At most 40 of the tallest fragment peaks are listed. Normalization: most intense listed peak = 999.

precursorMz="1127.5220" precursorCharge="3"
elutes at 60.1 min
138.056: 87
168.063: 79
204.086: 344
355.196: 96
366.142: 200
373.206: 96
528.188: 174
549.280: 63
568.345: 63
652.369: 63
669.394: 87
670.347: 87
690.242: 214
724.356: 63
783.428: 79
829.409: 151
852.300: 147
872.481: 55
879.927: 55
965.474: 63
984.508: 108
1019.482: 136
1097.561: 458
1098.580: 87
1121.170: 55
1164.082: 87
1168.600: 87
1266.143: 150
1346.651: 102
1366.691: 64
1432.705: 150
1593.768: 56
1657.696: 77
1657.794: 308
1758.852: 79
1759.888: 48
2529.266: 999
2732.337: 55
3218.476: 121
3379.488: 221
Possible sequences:
* VAVAN(HexNAc2Hex4)ITPGSM(ox)TAPYLNTQSFK (90%)
Mods: an N-glycan of composition HexNAc2Hex4 on N5 and oxidation on M11 | Chemical formula: C143H230N28O63S | Intensity explained: 66% | Cleavages seen: 5 of 21 | Residues whose order the peaks leave open: V1-I6, P8-T12, P14-L16, N17-K22
Annotation:
- 138.056: HexNAc fragment
- 168.063: HexNAc-2H2O
- 204.086: HexNAc
- 366.142: HexHexNAc
- 528.188: Hex2HexNAc
- 549.280: y(9)^2
- 568.345: b(6)
- 652.369: b(7)-NH3
- 669.394: b(7)
- 724.356: y(6)
- 829.409: y(15)^2
- 879.927: y(16)^2
- 965.474: Y3^3
- 1019.482: Y4^3
- 1097.561: y(9)
- 1168.600: y(10)
- 1366.691: Y2^2
- 1657.794: y(15)
- 1758.852: y(16)
- 2529.266: Y1
- 2732.337: Y2
- 3218.476: Y5

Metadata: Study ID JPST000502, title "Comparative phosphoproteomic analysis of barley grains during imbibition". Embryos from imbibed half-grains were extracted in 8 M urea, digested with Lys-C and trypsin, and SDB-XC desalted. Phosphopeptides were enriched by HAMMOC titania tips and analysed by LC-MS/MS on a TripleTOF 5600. The sample: organism: Hordeum vulgare; strain: Golden Promise; material: embryo; extract: phosphopeptide enrichment (HAMMOC, titania). Digestion enzyme: trypsin. Data acquired on TripleTOF 5600.